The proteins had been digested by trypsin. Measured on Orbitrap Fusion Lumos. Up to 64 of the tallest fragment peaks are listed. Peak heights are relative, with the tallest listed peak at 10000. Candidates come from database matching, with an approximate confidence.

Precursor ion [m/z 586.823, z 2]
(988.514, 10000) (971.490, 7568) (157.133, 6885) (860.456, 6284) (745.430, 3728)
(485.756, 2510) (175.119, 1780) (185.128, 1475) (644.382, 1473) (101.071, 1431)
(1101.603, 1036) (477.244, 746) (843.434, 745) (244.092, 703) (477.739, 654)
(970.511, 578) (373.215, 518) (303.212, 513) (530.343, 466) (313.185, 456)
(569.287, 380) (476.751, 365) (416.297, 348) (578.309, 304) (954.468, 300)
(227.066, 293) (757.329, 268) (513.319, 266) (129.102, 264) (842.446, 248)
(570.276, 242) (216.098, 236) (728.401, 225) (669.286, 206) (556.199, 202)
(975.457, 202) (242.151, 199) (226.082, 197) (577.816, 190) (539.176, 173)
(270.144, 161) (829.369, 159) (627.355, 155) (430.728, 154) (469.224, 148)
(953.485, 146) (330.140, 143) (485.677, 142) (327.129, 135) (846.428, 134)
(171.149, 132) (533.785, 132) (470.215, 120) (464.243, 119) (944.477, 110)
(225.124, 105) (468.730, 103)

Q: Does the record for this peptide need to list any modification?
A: No, none to report.

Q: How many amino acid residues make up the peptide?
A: Residue count: 10.

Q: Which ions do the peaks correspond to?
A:
101.071,Imm-Q
157.133,a2
175.119,y1
185.128,b2
216.098,internal-TN
242.151,internal-IQ
244.092,internal-QD
303.212,y2
313.185,b3
330.140,internal-TNN
373.215,y6++
416.297,y3
430.728,y7++
485.756,y8-H2O++
513.319,y4-NH3
530.343,y4
577.816,precursor-H2O++
578.309,precursor-NH3++
627.355,y5-NH3
644.382,y5
728.401,y6-NH3
745.430,y6
842.446,y7-H2O
843.434,y7-NH3
860.456,y7
970.511,y8-H2O
971.490,y8-NH3
988.514,y8
1101.603,y9

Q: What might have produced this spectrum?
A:
- AIQDTNNLKR (0.99)